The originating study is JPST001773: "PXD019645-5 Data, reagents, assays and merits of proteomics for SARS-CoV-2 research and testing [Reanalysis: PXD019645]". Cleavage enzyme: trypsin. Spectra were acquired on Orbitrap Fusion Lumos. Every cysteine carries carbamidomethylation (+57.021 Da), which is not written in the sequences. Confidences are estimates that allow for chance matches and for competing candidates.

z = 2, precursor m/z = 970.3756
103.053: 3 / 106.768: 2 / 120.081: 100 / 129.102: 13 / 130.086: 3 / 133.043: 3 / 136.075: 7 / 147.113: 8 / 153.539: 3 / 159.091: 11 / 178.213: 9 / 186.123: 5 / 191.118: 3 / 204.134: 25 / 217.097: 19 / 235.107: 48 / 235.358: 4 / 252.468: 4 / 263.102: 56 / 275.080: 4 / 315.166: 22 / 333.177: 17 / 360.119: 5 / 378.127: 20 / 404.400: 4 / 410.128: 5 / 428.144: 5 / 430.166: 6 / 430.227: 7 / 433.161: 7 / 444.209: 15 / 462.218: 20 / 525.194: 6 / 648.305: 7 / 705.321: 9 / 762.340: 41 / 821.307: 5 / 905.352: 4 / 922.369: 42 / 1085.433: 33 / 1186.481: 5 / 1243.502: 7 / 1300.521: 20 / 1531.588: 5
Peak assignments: y1 +K (147.113) | y2 +G (204.134) | y3 +E (333.177) | y4 +E (462.218) | y5 +W (648.305) | y6 +G (705.321) | y7 +G (762.340) | y8 +C (922.369) | y9 +Y (1085.433) | y10 +T (1186.481) | y11 +G (1243.502) | y12 +G (1300.521) | b2 +FD (263.102) | b4 +FD (525.194) | y1-H2O (129.102) | y1-NH3 (130.086) | y2-H2O (186.123) | y3-H2O (315.166) | y4-H2O (444.209) | y8-NH3 (905.352) | a2 (235.107) | internal CGG (275.080) | internal DFD (378.127) | imm F (120.081) | imm C(cam) (133.043) | imm Y (136.075) | imm W (159.091)
ID: FDFDDGGTYCGGWEEGK [95%]
Chemical formula: C85H110N20O31S | Monoisotopic mass: 1938.7367 Da | Mass error: -0.0 ppm | Bonds covered: 14 of 16